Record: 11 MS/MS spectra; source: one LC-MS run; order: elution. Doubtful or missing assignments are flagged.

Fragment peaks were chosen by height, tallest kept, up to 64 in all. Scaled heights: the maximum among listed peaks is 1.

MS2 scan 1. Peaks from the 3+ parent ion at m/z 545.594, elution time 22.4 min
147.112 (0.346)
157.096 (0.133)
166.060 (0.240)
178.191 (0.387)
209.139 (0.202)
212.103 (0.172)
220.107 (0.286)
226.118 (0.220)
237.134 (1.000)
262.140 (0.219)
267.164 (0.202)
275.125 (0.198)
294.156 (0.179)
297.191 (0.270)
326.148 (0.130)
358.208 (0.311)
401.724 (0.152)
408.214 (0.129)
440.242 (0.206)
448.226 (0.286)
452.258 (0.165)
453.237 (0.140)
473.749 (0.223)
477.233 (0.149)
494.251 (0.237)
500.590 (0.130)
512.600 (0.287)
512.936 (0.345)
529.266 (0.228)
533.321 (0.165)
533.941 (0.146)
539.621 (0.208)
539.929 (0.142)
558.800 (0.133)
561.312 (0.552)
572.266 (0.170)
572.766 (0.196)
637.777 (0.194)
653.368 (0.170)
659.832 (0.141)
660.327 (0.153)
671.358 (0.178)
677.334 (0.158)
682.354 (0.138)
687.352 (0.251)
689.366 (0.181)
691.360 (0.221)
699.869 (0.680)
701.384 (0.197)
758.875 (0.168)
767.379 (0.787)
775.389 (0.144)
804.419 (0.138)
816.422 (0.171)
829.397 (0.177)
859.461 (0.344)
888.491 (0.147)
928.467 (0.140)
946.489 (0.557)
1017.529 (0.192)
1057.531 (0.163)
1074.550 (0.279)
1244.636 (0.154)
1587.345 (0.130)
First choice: ARHEPVNHSDMVDK, probability 90%
Ions assigned:
147.112 (0.346) y1
157.096 (0.133) unassigned
166.060 (0.240) unassigned
178.191 (0.387) unassigned
209.139 (0.202) unassigned
212.103 (0.172) unassigned
220.107 (0.286) unassigned
226.118 (0.220) unassigned
237.134 (1.000) unassigned
262.140 (0.219) y2
267.164 (0.202) unassigned
275.125 (0.198) unassigned
294.156 (0.179) unassigned
297.191 (0.270) unassigned
326.148 (0.130) unassigned
358.208 (0.311) unassigned
401.724 (0.152) unassigned
408.214 (0.129) unassigned
440.242 (0.206) unassigned
448.226 (0.286) unassigned
452.258 (0.165) unassigned
453.237 (0.140) unassigned
473.749 (0.223) unassigned
477.233 (0.149) unassigned
494.251 (0.237) b4
500.590 (0.130) unassigned
512.600 (0.287) unassigned
512.936 (0.345) unassigned
529.266 (0.228) unassigned
533.321 (0.165) unassigned
533.941 (0.146) unassigned
539.621 (0.208) unassigned
539.929 (0.142) precursor-17(3+)
558.800 (0.133) unassigned
561.312 (0.552) unassigned
572.266 (0.170) b10(2+)
572.766 (0.196) b10(2+) iso1
637.777 (0.194) b11(2+)
653.368 (0.170) unassigned
659.832 (0.141) unassigned
660.327 (0.153) unassigned
671.358 (0.178) unassigned
677.334 (0.158) unassigned
682.354 (0.138) unassigned
687.352 (0.251) unassigned
689.366 (0.181) unassigned
691.360 (0.221) unassigned
699.869 (0.680) unassigned
701.384 (0.197) unassigned
758.875 (0.168) unassigned
767.379 (0.787) unassigned
775.389 (0.144) unassigned
804.419 (0.138) b7
816.422 (0.171) unassigned
829.397 (0.177) unassigned
859.461 (0.344) unassigned
888.491 (0.147) unassigned
928.467 (0.140) unassigned
946.489 (0.557) unassigned
1017.529 (0.192) unassigned
1057.531 (0.163) unassigned
1074.550 (0.279) unassigned
1244.636 (0.154) unassigned
1587.345 (0.130) unassigned

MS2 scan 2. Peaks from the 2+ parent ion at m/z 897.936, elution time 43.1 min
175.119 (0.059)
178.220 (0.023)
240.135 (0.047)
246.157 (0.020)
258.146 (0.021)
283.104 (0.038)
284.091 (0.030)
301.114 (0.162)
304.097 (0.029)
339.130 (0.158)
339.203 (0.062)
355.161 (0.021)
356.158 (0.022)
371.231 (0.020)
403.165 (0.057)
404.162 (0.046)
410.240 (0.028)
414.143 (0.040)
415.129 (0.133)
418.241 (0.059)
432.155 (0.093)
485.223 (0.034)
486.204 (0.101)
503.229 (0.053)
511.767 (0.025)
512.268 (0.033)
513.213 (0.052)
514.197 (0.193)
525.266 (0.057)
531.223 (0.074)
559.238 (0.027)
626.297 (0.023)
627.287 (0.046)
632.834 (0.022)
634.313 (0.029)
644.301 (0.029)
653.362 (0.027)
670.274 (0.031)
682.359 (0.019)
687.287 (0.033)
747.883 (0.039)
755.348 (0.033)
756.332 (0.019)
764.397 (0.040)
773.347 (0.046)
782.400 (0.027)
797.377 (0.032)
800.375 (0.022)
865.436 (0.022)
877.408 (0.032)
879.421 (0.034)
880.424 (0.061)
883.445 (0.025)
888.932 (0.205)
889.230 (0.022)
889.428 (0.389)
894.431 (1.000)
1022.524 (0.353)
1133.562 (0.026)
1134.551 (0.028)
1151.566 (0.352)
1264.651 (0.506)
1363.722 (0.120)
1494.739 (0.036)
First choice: QGDMVLEKPYSEATAR, probability 99%
Ions assigned:
175.119 (0.059) y1
178.220 (0.023) unassigned
240.135 (0.047) internal EK-18
246.157 (0.020) y2
258.146 (0.021) internal EK
283.104 (0.038) b3-18
284.091 (0.030) b3-17
301.114 (0.162) b3
304.097 (0.029) internal GDM
339.130 (0.158) unassigned
339.203 (0.062) unassigned
355.161 (0.021) unassigned
356.158 (0.022) unassigned
371.231 (0.020) internal LEK
403.165 (0.057) internal GDMV
404.162 (0.046) a4
410.240 (0.028) unassigned
414.143 (0.040) b4-18
415.129 (0.133) b4-17
418.241 (0.059) y4
432.155 (0.093) b4
485.223 (0.034) unassigned
486.204 (0.101) unassigned
503.229 (0.053) a5
511.767 (0.025) y9(2+)
512.268 (0.033) unassigned
513.213 (0.052) b5-18
514.197 (0.193) b5-17
525.266 (0.057) unassigned
531.223 (0.074) b5
559.238 (0.027) unassigned
626.297 (0.023) b6-18
627.287 (0.046) b6-17
632.834 (0.022) y11(2+)
634.313 (0.029) y6
644.301 (0.029) b6
653.362 (0.027) unassigned
670.274 (0.031) unassigned
682.359 (0.019) y12(2+)
687.287 (0.033) unassigned
747.883 (0.039) y13(2+)
755.348 (0.033) unassigned
756.332 (0.019) unassigned
764.397 (0.040) unassigned
773.347 (0.046) b7
782.400 (0.027) unassigned
797.377 (0.032) y7
800.375 (0.022) unassigned
865.436 (0.022) unassigned
877.408 (0.032) y8-17
879.421 (0.034) unassigned
880.424 (0.061) unassigned
883.445 (0.025) unassigned
888.932 (0.205) precursor-18(2+)
889.230 (0.022) unassigned
889.428 (0.389) precursor-17(2+)
894.431 (1.000) y8
1022.524 (0.353) y9
1133.562 (0.026) y10-18
1134.551 (0.028) y10-17
1151.566 (0.352) y10
1264.651 (0.506) y11
1363.722 (0.120) y12
1494.739 (0.036) unassigned

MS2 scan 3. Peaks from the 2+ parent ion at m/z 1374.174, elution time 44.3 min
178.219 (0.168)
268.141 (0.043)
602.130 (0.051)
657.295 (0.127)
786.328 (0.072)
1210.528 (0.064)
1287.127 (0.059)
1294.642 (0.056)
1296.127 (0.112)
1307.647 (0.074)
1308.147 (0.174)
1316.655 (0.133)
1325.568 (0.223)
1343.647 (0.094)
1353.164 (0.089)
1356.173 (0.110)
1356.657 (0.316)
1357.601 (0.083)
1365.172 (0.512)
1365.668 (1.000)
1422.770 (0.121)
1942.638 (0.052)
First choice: DGGGVRDEGPAAAGDGLGRPLGPTPSQSR, probability 60%
Ions assigned:
178.219 (0.168) unassigned
268.141 (0.043) unassigned
602.130 (0.051) unassigned
657.295 (0.127) b7
786.328 (0.072) b8
1210.528 (0.064) b14
1287.127 (0.059) b28(2+)
1294.642 (0.056) unassigned
1296.127 (0.112) unassigned
1307.647 (0.074) y28-18(2+)
1308.147 (0.174) y28-17(2+)
1316.655 (0.133) y28(2+)
1325.568 (0.223) b15
1343.647 (0.094) unassigned
1353.164 (0.089) unassigned
1356.173 (0.110) unassigned
1356.657 (0.316) unassigned
1357.601 (0.083) unassigned
1365.172 (0.512) precursor-18(2+)
1365.668 (1.000) precursor-17(2+)
1422.770 (0.121) y14
1942.638 (0.052) unassigned

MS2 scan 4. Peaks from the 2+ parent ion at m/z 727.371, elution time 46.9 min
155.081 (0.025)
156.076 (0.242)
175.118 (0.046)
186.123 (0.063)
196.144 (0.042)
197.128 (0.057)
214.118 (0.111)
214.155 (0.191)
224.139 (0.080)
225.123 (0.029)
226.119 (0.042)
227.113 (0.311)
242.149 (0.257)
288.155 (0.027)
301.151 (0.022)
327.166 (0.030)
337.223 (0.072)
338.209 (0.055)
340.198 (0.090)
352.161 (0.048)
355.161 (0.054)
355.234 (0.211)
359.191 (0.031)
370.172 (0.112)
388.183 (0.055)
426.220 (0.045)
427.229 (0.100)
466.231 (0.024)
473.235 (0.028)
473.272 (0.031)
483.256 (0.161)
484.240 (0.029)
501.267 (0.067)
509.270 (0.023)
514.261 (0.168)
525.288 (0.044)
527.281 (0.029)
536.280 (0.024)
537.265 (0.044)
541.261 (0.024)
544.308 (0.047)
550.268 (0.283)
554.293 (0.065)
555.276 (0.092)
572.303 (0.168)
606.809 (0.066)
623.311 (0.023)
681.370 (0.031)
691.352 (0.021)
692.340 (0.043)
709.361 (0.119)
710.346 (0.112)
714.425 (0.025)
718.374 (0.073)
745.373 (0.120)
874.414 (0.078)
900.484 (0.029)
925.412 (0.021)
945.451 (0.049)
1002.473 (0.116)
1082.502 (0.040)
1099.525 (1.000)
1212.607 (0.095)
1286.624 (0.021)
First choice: QLLEAGADPNGVNR, probability 60%
Ions assigned:
155.081 (0.025) unassigned
156.076 (0.242) unassigned
175.118 (0.046) y1
186.123 (0.063) internal VN-28
196.144 (0.042) unassigned
197.128 (0.057) unassigned
214.118 (0.111) internal VN
214.155 (0.191) a2
224.139 (0.080) b2-18
225.123 (0.029) b2-17
226.119 (0.042) unassigned
227.113 (0.311) unassigned
242.149 (0.257) b2
288.155 (0.027) unassigned
301.151 (0.022) unassigned
327.166 (0.030) unassigned
337.223 (0.072) b3-18
338.209 (0.055) b3-17
340.198 (0.090) unassigned
352.161 (0.048) unassigned
355.161 (0.054) unassigned
355.234 (0.211) b3
359.191 (0.031) unassigned
370.172 (0.112) unassigned
388.183 (0.055) unassigned
426.220 (0.045) unassigned
427.229 (0.100) unassigned
466.231 (0.024) unassigned
473.235 (0.028) unassigned
473.272 (0.031) unassigned
483.256 (0.161) unassigned
484.240 (0.029) unassigned
501.267 (0.067) unassigned
509.270 (0.023) unassigned
514.261 (0.168) unassigned
525.288 (0.044) unassigned
527.281 (0.029) unassigned
536.280 (0.024) unassigned
537.265 (0.044) unassigned
541.261 (0.024) y11-18(2+)
544.308 (0.047) unassigned
550.268 (0.283) y11(2+)
554.293 (0.065) unassigned
555.276 (0.092) unassigned
572.303 (0.168) unassigned
606.809 (0.066) y12(2+)
623.311 (0.023) unassigned
681.370 (0.031) unassigned
691.352 (0.021) unassigned
692.340 (0.043) unassigned
709.361 (0.119) unassigned
710.346 (0.112) unassigned
714.425 (0.025) unassigned
718.374 (0.073) precursor-18(2+)
745.373 (0.120) unassigned
874.414 (0.078) unassigned
900.484 (0.029) unassigned
925.412 (0.021) unassigned
945.451 (0.049) unassigned
1002.473 (0.116) unassigned
1082.502 (0.040) y11-17
1099.525 (1.000) y11
1212.607 (0.095) y12
1286.624 (0.021) unassigned

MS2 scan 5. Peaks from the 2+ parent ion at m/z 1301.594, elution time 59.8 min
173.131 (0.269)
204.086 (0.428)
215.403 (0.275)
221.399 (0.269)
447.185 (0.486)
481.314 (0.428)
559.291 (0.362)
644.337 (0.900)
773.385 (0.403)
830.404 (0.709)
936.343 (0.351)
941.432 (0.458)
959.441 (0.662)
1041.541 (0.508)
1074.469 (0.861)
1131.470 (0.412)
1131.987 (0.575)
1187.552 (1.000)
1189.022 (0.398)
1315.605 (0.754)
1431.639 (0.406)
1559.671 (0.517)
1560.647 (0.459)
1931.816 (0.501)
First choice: ILGGPAYDQQEDGALDEGEGPQSQK, probability 90%
Ions assigned:
173.131 (0.269) unassigned
204.086 (0.428) unassigned
215.403 (0.275) unassigned
221.399 (0.269) unassigned
447.185 (0.486) internal PAYD
481.314 (0.428) unassigned
559.291 (0.362) unassigned
644.337 (0.900) y6
773.385 (0.403) y7
830.404 (0.709) y8
936.343 (0.351) unassigned
941.432 (0.458) y9-18
959.441 (0.662) y9
1041.541 (0.508) unassigned
1074.469 (0.861) y10
1131.470 (0.412) unassigned
1131.987 (0.575) unassigned
1187.552 (1.000) y11
1189.022 (0.398) unassigned
1315.605 (0.754) y13
1431.639 (0.406) unassigned
1559.671 (0.517) y15
1560.647 (0.459) unassigned
1931.816 (0.501) unassigned

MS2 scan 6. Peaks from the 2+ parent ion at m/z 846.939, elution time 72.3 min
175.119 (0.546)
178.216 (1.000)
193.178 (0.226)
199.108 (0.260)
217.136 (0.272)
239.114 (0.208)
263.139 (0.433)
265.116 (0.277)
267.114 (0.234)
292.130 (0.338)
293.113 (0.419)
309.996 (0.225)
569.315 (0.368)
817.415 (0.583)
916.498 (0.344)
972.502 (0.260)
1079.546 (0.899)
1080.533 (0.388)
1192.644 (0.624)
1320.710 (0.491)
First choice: MLQQLYVSQNAIER, probability 90%
Ions assigned:
175.119 (0.546) y1
178.216 (1.000) unassigned
193.178 (0.226) unassigned
199.108 (0.260) unassigned
217.136 (0.272) a2
239.114 (0.208) unassigned
263.139 (0.433) internal YV
265.116 (0.277) unassigned
267.114 (0.234) unassigned
292.130 (0.338) unassigned
293.113 (0.419) unassigned
309.996 (0.225) unassigned
569.315 (0.368) unassigned
817.415 (0.583) y7
916.498 (0.344) y8
972.502 (0.260) unassigned
1079.546 (0.899) y9
1080.533 (0.388) unassigned
1192.644 (0.624) y10
1320.710 (0.491) y11

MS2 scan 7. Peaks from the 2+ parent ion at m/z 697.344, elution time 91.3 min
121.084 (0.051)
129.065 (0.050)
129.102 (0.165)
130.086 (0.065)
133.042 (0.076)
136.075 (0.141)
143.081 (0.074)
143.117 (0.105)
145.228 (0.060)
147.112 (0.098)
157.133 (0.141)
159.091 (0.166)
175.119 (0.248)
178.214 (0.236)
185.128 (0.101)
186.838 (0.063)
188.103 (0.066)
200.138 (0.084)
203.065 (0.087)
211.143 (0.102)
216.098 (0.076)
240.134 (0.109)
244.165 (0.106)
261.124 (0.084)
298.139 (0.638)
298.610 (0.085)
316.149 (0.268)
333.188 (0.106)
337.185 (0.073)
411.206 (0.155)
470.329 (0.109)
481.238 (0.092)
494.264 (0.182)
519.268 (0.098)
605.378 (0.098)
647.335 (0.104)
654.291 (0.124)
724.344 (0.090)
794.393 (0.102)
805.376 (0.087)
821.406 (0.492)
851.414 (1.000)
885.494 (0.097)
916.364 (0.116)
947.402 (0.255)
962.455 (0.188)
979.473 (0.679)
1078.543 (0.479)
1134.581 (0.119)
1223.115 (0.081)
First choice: DSIVQGFQWGTR, probability 99%
Ions assigned:
121.084 (0.051) unassigned
129.065 (0.050) unassigned
129.102 (0.165) unassigned
130.086 (0.065) unassigned
133.042 (0.076) unassigned
136.075 (0.141) unassigned
143.081 (0.074) unassigned
143.117 (0.105) unassigned
145.228 (0.060) unassigned
147.112 (0.098) unassigned
157.133 (0.141) unassigned
159.091 (0.166) imm W
175.119 (0.248) y1
178.214 (0.236) unassigned
185.128 (0.101) unassigned
186.838 (0.063) unassigned
188.103 (0.066) unassigned
200.138 (0.084) unassigned
203.065 (0.087) b2
211.143 (0.102) unassigned
216.098 (0.076) unassigned
240.134 (0.109) unassigned
244.165 (0.106) unassigned
261.124 (0.084) unassigned
298.139 (0.638) b3-18
298.610 (0.085) unassigned
316.149 (0.268) b3
333.188 (0.106) y3
337.185 (0.073) unassigned
411.206 (0.155) unassigned
470.329 (0.109) unassigned
481.238 (0.092) y8-18(2+)
494.264 (0.182) unassigned
519.268 (0.098) y4
605.378 (0.098) unassigned
647.335 (0.104) unassigned
654.291 (0.124) unassigned
724.344 (0.090) unassigned
794.393 (0.102) y6
805.376 (0.087) unassigned
821.406 (0.492) unassigned
851.414 (1.000) y7
885.494 (0.097) unassigned
916.364 (0.116) unassigned
947.402 (0.255) unassigned
962.455 (0.188) y8-17
979.473 (0.679) y8
1078.543 (0.479) y9
1134.581 (0.119) unassigned
1223.115 (0.081) unassigned

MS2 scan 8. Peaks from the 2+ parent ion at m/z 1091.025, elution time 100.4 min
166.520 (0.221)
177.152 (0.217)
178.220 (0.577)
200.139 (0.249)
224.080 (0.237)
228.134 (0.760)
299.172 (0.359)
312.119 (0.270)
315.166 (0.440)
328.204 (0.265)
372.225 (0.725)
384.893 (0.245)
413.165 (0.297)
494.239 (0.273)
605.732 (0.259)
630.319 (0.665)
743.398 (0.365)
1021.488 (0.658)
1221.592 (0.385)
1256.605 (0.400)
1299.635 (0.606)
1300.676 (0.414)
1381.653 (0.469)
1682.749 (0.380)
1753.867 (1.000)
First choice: NLASLSDVC[Carbamidomethyl]SIDYISGNPQK, probability 90%
Ions assigned:
166.520 (0.221) unassigned
177.152 (0.217) unassigned
178.220 (0.577) unassigned
200.139 (0.249) a2
224.080 (0.237) unassigned
228.134 (0.760) b2
299.172 (0.359) b3
312.119 (0.270) unassigned
315.166 (0.440) unassigned
328.204 (0.265) unassigned
372.225 (0.725) y3
384.893 (0.245) unassigned
413.165 (0.297) unassigned
494.239 (0.273) unassigned
605.732 (0.259) unassigned
630.319 (0.665) y6
743.398 (0.365) y7
1021.488 (0.658) y9
1221.592 (0.385) y11
1256.605 (0.400) unassigned
1299.635 (0.606) unassigned
1300.676 (0.414) unassigned
1381.653 (0.469) y12
1682.749 (0.380) y15
1753.867 (1.000) unassigned

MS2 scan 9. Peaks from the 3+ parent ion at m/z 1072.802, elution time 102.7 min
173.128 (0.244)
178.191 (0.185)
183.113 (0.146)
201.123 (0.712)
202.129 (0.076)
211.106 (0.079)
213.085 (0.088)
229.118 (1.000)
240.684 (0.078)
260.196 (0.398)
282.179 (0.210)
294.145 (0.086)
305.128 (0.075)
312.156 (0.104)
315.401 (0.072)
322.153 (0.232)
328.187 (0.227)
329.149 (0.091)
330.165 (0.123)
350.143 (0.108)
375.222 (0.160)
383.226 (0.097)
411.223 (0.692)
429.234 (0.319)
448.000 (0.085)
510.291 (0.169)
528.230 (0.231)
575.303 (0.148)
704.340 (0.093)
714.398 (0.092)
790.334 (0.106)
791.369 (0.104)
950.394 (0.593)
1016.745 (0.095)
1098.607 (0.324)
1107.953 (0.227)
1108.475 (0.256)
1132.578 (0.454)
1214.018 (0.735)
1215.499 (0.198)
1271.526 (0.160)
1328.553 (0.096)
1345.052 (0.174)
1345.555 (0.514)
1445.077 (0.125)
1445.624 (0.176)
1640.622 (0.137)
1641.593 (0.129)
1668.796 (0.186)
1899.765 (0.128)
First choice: VEVTVFDPDSLDPDRC[Carbamidomethyl]ESC[Carbamidomethyl]YGAEAEDIK, probability 90%
Ions assigned:
173.128 (0.244) unassigned
178.191 (0.185) unassigned
183.113 (0.146) unassigned
201.123 (0.712) a2
202.129 (0.076) a2 iso1
211.106 (0.079) b2-18
213.085 (0.088) internal DP
229.118 (1.000) b2
240.684 (0.078) unassigned
260.196 (0.398) y2
282.179 (0.210) unassigned
294.145 (0.086) unassigned
305.128 (0.075) unassigned
312.156 (0.104) internal EVT-18
315.401 (0.072) unassigned
322.153 (0.232) unassigned
328.187 (0.227) b3
329.149 (0.091) unassigned
330.165 (0.123) internal EVT
350.143 (0.108) unassigned
375.222 (0.160) y3
383.226 (0.097) unassigned
411.223 (0.692) b4-18
429.234 (0.319) b4
448.000 (0.085) unassigned
510.291 (0.169) b5-18
528.230 (0.231) internal PDSLD
575.303 (0.148) y5
704.340 (0.093) y6
714.398 (0.092) unassigned
790.334 (0.106) unassigned
791.369 (0.104) unassigned
950.394 (0.593) y16(2+)
1016.745 (0.095) unassigned
1098.607 (0.324) unassigned
1107.953 (0.227) y19(2+)
1108.475 (0.256) unassigned
1132.578 (0.454) unassigned
1214.018 (0.735) y21(2+)
1215.499 (0.198) unassigned
1271.526 (0.160) y22(2+)
1328.553 (0.096) unassigned
1345.052 (0.174) y23(2+)
1345.555 (0.514) y23(2+) iso1
1445.077 (0.125) unassigned
1445.624 (0.176) unassigned
1640.622 (0.137) unassigned
1641.593 (0.129) unassigned
1668.796 (0.186) b15-17
1899.765 (0.128) y16

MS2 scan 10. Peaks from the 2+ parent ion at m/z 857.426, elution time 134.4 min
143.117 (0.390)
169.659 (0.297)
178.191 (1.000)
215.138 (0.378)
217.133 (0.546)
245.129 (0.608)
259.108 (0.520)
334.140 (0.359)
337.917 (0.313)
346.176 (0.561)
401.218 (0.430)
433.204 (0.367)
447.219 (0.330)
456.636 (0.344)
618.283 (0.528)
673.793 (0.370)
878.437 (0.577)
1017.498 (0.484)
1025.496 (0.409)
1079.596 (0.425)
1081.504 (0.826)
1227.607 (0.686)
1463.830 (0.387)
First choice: IEPFTTFFLNANDGK, probability 90%
Ions assigned:
143.117 (0.390) unassigned
169.659 (0.297) unassigned
178.191 (1.000) unassigned
215.138 (0.378) a2
217.133 (0.546) unassigned
245.129 (0.608) unassigned
259.108 (0.520) unassigned
334.140 (0.359) unassigned
337.917 (0.313) unassigned
346.176 (0.561) internal PFT
401.218 (0.430) unassigned
433.204 (0.367) y4
447.219 (0.330) unassigned
456.636 (0.344) unassigned
618.283 (0.528) y6
673.793 (0.370) unassigned
878.437 (0.577) y8
1017.498 (0.484) unassigned
1025.496 (0.409) y9
1079.596 (0.425) unassigned
1081.504 (0.826) unassigned
1227.607 (0.686) y11
1463.830 (0.387) unassigned

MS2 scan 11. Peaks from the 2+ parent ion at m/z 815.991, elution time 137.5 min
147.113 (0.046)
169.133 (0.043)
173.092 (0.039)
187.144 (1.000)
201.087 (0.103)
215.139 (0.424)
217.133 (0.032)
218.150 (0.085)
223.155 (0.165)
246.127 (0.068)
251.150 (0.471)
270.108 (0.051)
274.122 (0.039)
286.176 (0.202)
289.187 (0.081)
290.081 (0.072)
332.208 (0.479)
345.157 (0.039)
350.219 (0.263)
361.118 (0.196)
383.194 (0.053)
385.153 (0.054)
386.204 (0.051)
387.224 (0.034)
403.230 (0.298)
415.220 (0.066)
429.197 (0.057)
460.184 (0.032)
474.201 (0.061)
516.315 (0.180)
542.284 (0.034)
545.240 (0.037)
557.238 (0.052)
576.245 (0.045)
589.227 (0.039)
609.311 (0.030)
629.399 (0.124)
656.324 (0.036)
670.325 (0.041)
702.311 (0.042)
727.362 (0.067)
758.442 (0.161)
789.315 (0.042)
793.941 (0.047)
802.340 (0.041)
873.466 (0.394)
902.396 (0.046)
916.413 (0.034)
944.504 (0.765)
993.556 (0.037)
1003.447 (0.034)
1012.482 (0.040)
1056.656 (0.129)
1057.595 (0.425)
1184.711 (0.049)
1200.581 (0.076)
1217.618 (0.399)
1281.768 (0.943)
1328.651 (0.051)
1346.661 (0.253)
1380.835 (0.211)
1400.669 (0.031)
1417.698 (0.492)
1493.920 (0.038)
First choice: HLVPGAPFLLQALVR, probability 90%
Ions assigned:
147.113 (0.046) unassigned
169.133 (0.043) unassigned
173.092 (0.039) unassigned
187.144 (1.000) unassigned
201.087 (0.103) unassigned
215.139 (0.424) unassigned
217.133 (0.032) unassigned
218.150 (0.085) unassigned
223.155 (0.165) a2
246.127 (0.068) unassigned
251.150 (0.471) b2
270.108 (0.051) unassigned
274.122 (0.039) unassigned
286.176 (0.202) unassigned
289.187 (0.081) unassigned
290.081 (0.072) unassigned
332.208 (0.479) b3-18
345.157 (0.039) unassigned
350.219 (0.263) b3
361.118 (0.196) unassigned
383.194 (0.053) unassigned
385.153 (0.054) unassigned
386.204 (0.051) unassigned
387.224 (0.034) unassigned
403.230 (0.298) unassigned
415.220 (0.066) unassigned
429.197 (0.057) unassigned
460.184 (0.032) unassigned
474.201 (0.061) unassigned
516.315 (0.180) unassigned
542.284 (0.034) unassigned
545.240 (0.037) unassigned
557.238 (0.052) unassigned
576.245 (0.045) unassigned
589.227 (0.039) unassigned
609.311 (0.030) unassigned
629.399 (0.124) unassigned
656.324 (0.036) unassigned
670.325 (0.041) unassigned
702.311 (0.042) unassigned
727.362 (0.067) unassigned
758.442 (0.161) unassigned
789.315 (0.042) unassigned
793.941 (0.047) unassigned
802.340 (0.041) unassigned
873.466 (0.394) unassigned
902.396 (0.046) unassigned
916.413 (0.034) unassigned
944.504 (0.765) unassigned
993.556 (0.037) unassigned
1003.447 (0.034) unassigned
1012.482 (0.040) unassigned
1056.656 (0.129) y9
1057.595 (0.425) unassigned
1184.711 (0.049) y11
1200.581 (0.076) unassigned
1217.618 (0.399) unassigned
1281.768 (0.943) y12
1328.651 (0.051) unassigned
1346.661 (0.253) unassigned
1380.835 (0.211) y13
1400.669 (0.031) unassigned
1417.698 (0.492) unassigned
1493.920 (0.038) y14
Probable co-eluting peptide: TIAEC[Carbamidomethyl]LADELINAAK/2 at m/z 816.42, with y1 147.113, b2 215.139, y2 218.150, b3 286.176, y3 289.187, y4 403.230, b4 415.220, y5 516.315, y6 629.399, y7 758.442, y8 873.466, y9 944.504, b9 1003.447, y10 1057.595, y11 1217.618, y12 1346.661, y13 1417.698

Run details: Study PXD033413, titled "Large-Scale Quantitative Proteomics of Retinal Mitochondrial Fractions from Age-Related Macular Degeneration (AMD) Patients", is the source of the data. This one is from Homo sapiens. Sample details: material: retinal pigment epithelium, organelle-enriched fraction; clinical group: no AMD (Minnesota Grading System stage 1). Protease: trypsin. The peptides were measured on Orbitrap Fusion Lumos.